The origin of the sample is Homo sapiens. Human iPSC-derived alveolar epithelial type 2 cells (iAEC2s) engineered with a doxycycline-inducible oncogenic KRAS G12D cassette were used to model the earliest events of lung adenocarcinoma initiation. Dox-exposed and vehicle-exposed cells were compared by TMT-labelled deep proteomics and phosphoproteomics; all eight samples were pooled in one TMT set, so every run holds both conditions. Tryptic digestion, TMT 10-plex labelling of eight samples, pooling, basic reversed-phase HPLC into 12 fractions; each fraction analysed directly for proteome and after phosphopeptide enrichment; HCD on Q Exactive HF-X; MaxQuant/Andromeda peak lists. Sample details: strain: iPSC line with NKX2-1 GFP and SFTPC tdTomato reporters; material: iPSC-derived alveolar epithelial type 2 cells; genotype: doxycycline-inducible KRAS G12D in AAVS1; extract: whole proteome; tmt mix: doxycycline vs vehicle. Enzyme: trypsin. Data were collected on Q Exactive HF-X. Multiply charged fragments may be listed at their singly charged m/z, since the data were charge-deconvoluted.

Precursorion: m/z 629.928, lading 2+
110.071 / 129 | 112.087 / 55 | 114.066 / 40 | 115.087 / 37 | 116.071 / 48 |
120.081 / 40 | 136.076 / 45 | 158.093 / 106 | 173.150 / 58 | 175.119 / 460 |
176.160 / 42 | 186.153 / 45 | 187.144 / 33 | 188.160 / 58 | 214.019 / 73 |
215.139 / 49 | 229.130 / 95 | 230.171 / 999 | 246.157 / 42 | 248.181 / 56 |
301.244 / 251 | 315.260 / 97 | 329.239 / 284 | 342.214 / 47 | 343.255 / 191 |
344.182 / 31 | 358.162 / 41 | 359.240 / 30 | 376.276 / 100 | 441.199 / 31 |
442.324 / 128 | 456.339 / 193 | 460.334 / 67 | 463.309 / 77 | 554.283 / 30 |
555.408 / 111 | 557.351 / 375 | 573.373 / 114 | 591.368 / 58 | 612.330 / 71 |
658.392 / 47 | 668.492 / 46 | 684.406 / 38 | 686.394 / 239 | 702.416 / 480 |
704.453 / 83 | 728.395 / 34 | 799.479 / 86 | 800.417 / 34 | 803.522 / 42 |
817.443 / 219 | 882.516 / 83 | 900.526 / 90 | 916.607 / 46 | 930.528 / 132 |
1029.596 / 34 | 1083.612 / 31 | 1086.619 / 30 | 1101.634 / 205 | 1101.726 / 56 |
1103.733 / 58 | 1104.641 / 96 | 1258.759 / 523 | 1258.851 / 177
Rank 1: (+229.16)-LLVLQSK(+229.16)
Reliability: toss-up
Lower-ranked matches: (+229.16)-ILVLQSK(+229.16) (toss-up)
Measured neutral mass: 1257.841 Da
Peaks accounted for under the best match:
230.171 cleaved tag
315.260 a1
343.255 b1
376.276 y1
456.339 b2
463.309 y2
555.408 b3
591.368 y3
668.492 b4
704.453 y4
803.522 y5
916.607 y6
1258.851 precursor